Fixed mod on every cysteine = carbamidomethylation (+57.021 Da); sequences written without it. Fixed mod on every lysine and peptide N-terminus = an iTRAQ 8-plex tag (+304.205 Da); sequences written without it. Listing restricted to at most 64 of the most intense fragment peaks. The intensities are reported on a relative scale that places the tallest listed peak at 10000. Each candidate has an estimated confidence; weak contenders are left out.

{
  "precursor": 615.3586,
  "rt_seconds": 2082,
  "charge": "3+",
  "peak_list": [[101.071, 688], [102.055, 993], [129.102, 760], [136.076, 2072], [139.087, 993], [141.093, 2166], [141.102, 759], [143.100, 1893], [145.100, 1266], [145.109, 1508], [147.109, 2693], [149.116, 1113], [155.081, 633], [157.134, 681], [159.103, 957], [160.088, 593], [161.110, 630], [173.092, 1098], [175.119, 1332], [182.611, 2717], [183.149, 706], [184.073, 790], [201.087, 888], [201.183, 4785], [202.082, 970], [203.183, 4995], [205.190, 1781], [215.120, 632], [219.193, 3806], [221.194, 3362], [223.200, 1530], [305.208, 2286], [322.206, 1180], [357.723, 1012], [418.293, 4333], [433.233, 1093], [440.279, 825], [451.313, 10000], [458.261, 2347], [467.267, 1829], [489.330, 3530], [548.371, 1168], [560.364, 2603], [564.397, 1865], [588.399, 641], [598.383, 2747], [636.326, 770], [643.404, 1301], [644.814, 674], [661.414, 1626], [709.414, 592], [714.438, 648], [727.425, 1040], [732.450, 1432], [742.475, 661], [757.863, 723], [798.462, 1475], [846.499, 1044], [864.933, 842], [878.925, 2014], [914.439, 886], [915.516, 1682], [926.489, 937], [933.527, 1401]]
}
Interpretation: LAATANSLAEFK
Confidence in the match: high, 99%
Mods: only the fixed ones; Precursor mass error: -6.8 ppm; Share of listed intensity explained: 36%; Backbone bonds with an ion: 11 of 11; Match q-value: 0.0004; Order not shown by the fragments: none
Identified fragments:
m/z 451.313: y1
m/z 598.383: y2
m/z 727.425: y3
m/z 798.462: y4
m/z 418.293: b1
m/z 489.330: b2
m/z 560.364: b3
m/z 661.414: b4
m/z 732.450: b5
m/z 846.499: b6
m/z 933.527: b7
m/z 709.414: y3-H2O
m/z 643.404: b4-H2O
m/z 714.438: b5-H2O
m/z 915.516: b7-H2O
m/z 102.055: immonium E
m/z 305.208: cleaved tag

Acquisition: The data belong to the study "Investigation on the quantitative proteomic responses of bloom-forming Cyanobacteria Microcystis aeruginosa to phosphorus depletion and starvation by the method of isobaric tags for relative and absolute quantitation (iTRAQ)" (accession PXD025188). Species of origin: Microcystis aeruginosa. Recorded for this sample: strain: FACHB-905; material: cells; medium: BG-11 with varied phosphorus; time: 7 days; mixed conditions: phosphorus 5.4 mg/L (2 replicates), 0.054 mg/L (3 replicates), 0 mg/L (3 replicates); fraction: SCX fraction 5. Digestion was done with trypsin. How were the spectra acquired? On Q Exactive HF, using HCD.